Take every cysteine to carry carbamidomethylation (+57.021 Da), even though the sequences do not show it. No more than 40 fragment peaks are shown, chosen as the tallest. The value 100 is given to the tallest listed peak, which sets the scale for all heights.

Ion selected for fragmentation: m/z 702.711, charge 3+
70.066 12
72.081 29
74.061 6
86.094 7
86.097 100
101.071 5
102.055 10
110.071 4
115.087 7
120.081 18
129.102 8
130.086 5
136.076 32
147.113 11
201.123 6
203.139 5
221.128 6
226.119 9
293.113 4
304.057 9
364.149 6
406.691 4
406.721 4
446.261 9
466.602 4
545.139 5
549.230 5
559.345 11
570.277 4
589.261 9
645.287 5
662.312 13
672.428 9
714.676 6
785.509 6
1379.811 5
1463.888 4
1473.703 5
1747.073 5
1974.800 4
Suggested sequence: FTDANIPQAYEALILDALK
Posterior probability: 0.90
Alternatives: none
Formula: C97H152N22O30
Calculated monoisotopic mass: 2105.1045 Da
Share of listed intensity explained: 72%
From protein: Glucose-6-phosphate 1-dehydrogenase (CNAG_03245, J9VSV4)
Residues: 414-432
Stretches of unproven order: F1-D3, A4-N5, P7-A12, D16-L18
Peaks accounted for:
| m/z | ion |
|---|---|
| 86.097 | imm(L/I) |
| 136.076 | imm(Y) |
| 120.081 | imm(F) |
| 662.312 | b6 |
| 70.066 | imm(P) |
| 559.345 | y5 |
| 147.113 | y1 |
| 102.055 | imm(E) |
| 672.428 | y6 |
| 446.261 | y4 |
| 226.119 | internal PQ |
| 589.261 | internal PQAYE |
| 129.102 | y1-H2O |
| 74.061 | y1²⁺ |
| 785.509 | y7 |
| 364.149 | b3 |
| 221.128 | a2 |
| 645.287 | b6-NH3 |
| 101.071 | imm(Q) |
| 130.086 | y1-NH3 |
| 549.230 | b5 |
| 293.113 | internal YE |

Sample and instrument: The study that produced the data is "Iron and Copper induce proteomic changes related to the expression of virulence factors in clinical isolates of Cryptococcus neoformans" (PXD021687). Sample from Cryptococcus neoformans VNI. Sample details: strain: clinical isolate 2807 (VNI); material: cytoplasmic protein extract of yeast cells; medium: minimal medium. Protease used: trypsin. The measurements were made on Q Exactive HF.